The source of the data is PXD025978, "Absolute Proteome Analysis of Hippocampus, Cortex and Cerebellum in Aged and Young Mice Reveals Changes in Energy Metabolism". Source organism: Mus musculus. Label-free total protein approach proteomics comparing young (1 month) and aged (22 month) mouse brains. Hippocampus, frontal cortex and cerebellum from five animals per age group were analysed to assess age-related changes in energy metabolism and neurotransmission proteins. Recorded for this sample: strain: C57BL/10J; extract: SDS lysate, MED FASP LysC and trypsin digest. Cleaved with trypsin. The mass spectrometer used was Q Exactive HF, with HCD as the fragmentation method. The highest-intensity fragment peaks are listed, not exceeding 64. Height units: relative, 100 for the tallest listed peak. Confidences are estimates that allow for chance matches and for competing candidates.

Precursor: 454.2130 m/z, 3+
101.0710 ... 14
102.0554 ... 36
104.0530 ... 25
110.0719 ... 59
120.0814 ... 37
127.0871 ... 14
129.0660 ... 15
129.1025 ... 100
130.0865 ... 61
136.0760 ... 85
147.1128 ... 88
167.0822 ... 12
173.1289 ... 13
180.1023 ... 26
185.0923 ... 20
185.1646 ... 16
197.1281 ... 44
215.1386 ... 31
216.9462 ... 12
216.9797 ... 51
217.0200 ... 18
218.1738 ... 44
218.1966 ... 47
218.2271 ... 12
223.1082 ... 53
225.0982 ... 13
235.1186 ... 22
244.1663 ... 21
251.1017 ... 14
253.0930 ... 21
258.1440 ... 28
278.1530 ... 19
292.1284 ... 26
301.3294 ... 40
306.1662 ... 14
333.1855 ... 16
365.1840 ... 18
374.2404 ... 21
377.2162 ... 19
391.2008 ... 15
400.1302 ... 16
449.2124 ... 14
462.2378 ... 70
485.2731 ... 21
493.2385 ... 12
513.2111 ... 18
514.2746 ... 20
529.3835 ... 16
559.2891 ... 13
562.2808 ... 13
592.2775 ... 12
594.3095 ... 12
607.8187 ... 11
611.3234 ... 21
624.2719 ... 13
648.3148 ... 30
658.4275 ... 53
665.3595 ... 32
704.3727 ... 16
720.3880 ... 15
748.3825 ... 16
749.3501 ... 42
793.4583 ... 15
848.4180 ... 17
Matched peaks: y1 147.1128, y2 278.1530, y3 365.1840, y4 462.2378, y7 749.3501, y8 848.4180, y9^2+ 493.2385, y11^2+ 624.2719, b4 513.2111, y1-H2O 129.1025, y1-NH3 130.0865, y4-NH3^2+ 223.1082, y11-CH4SO^2+ 592.2775, b2-CH4SO 197.1281, b4-CH4SO 449.2124, internal VGT 258.1440, internal M[Oxidation]DH 400.1302, E immonium 102.0554, M immonium 104.0530, H immonium 110.0719
Proposed peptides: {"LM[Oxidation]DHVGTEPSMK": 0.99}
Calculated monoisotopic mass: 1359.6163 Da
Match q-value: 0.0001
Protein: Dolichyl-diphosphooligosaccharide--protein glycosyltransferase subunit 2 (Rpn2, Q9DBG6)
Taxon: Mus musculus
Residues the ladder does not order: M2-D3, G6-E8